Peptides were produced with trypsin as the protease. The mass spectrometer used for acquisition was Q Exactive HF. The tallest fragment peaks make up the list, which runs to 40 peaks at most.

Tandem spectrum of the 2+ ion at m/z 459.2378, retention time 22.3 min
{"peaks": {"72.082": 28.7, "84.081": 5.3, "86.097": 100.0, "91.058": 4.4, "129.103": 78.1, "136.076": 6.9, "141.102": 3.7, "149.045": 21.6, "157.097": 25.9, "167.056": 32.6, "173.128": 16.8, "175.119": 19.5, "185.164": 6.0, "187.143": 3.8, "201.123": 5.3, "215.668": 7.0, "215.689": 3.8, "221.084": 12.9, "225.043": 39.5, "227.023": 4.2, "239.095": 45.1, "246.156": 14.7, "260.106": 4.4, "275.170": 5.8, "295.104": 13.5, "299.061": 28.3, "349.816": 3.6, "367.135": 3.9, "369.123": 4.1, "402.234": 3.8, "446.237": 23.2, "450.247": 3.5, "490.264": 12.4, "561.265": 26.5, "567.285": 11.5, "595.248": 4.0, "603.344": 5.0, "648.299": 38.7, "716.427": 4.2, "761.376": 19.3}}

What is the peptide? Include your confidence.
GVLSDAEAR
Conf.: secure

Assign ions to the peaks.
175.12 -> y1; 246.16 -> y2; 446.24 -> y4; 561.27 -> y5; 648.30 -> y6; 761.38 -> y7; 157.10 -> b2; 129.10 -> a2; 173.13 -> LS-28 internal; 201.12 -> LS internal; 72.08 -> immonium V; 86.10 -> immonium L/I
Looks chimeric with: KGLSNSALITNAGK (3+), giving 275.17 -> y3; 490.26 -> y5; 603.34 -> y6; 716.43 -> y7